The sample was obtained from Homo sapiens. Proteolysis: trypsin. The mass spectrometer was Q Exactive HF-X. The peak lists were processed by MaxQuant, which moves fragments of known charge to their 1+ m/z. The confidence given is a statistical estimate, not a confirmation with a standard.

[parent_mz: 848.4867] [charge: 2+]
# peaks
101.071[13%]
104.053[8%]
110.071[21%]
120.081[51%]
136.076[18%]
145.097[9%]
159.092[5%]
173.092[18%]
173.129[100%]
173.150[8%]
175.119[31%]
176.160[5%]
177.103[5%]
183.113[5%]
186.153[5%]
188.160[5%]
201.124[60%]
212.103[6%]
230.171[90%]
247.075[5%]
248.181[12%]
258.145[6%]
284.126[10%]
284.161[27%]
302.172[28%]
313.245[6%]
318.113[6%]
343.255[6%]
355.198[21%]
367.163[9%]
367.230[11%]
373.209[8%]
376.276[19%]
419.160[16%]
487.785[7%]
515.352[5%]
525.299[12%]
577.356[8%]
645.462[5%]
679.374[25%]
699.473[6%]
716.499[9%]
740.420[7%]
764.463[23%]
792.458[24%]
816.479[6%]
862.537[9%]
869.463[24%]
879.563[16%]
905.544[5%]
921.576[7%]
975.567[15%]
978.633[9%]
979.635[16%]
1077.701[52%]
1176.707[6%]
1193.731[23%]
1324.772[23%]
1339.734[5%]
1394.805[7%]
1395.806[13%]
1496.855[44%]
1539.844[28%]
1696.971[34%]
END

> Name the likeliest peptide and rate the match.
  TVTAMDVVYALK(+229.16)R, 0.99

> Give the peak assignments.
ion	m/z
a2	173.129
whole tag	230.171
b2	201.124
y7	1077.701
y1	175.119
b3	302.172
b3-H2O	284.161
b4-H2O	355.198
immonium Y	136.076
internal TAMD	419.160
y5	879.563
y4	716.499
y5-NH3	862.537
y6	978.633
b4	373.209
immonium M	104.053
y10	1394.805
internal AMD	318.113
y4-NH3	699.473
y2-NH3	515.352
b2-H2O	183.113
y3	645.462